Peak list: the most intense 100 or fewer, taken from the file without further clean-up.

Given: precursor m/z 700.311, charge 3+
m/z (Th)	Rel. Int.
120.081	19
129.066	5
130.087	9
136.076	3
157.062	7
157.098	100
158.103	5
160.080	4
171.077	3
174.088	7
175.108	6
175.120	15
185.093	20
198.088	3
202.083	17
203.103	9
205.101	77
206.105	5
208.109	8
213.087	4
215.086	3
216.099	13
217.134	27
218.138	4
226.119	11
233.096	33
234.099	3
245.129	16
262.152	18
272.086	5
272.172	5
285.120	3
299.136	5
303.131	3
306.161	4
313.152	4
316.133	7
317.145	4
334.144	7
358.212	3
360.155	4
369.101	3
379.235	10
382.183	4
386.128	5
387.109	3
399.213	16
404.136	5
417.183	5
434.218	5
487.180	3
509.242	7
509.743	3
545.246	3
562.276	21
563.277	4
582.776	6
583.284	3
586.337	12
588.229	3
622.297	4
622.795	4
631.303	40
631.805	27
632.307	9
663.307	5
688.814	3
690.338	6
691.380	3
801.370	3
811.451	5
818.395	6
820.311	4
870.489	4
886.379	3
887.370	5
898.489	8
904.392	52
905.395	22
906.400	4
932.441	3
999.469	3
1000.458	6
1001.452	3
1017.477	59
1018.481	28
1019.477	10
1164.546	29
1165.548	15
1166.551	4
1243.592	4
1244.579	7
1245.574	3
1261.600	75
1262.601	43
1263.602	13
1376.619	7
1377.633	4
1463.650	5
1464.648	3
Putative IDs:
1) TMTTNSSDPFLN(-17.03)SGTYHSR (70%)
Annotation: imm. F 120.081 | imm. Y 136.076 | internal NS-28 174.088 | internal TT-28 175.108 | y1 175.120 | internal DP-28 185.093 | internal TN-18 198.088 | internal NS 202.083 | internal TT 203.103 | a2 205.101 | a2 M+1 206.105 | internal DP 213.087 | b2-18 215.086 | internal TN 216.099 | internal PF-28 217.134 | internal PF-28 M+1 218.138 | b2 233.096 | b2 M+1 234.099 | internal PF 245.129 | y2 262.152 | internal TNS-18 285.120 | internal TTN-18 299.136 | internal TNS 303.131 | b3-18 316.133 | internal TTN 317.145 | b3 334.144 | internal PFL 358.212 | internal DPF 360.155 | y3-17 382.183 | y3 399.213 | b4-18 417.183 | y9^2 509.242 | y9^2 M+1 509.743 | y4-17 545.246 | y4 562.276 | y4 M+1 563.277 | y10^2 582.776 | y11-18^2 622.297 | y11-18^2 M+1 622.795 | y11^2 631.303 | y11^2 M+1 631.805 | y11^2 M+2 632.307 | y12^2 688.814 | b8-18 820.311 | y8-18 886.379 | y8-17 887.370 | y8 904.392 | y8 M+1 905.395 | y8 M+2 906.400 | y9-18 999.469 | y9-17 1000.458 | y9-17 M+1 1001.452 | y9 1017.477 | y9 M+1 1018.481 | y9 M+2 1019.477 | y10 1164.546 | y10 M+1 1165.548 | y10 M+2 1166.551 | y11-18 1243.592 | y11-17 1244.579 | y11-17 M+1 1245.574 | y11 1261.600 | y11 M+1 1262.601 | y11 M+2 1263.602 | y12 1376.619 | y12 M+1 1377.633 | y13 1463.650 | y13 M+1 1464.648

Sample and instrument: The sample was taken from Homo sapiens. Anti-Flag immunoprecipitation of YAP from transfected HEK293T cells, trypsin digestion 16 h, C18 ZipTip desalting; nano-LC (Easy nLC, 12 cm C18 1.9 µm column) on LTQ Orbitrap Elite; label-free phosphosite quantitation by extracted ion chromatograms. The sample: strain: HEK293T; material: cells; genotype: Flag-YAP with HA-TAK1 kinase-dead overexpression; extract: anti-Flag immunoprecipitate (YAP). Proteolysis: trypsin. Tandem mass spectra were obtained on LTQ Orbitrap Elite by means of HCD fragmentation.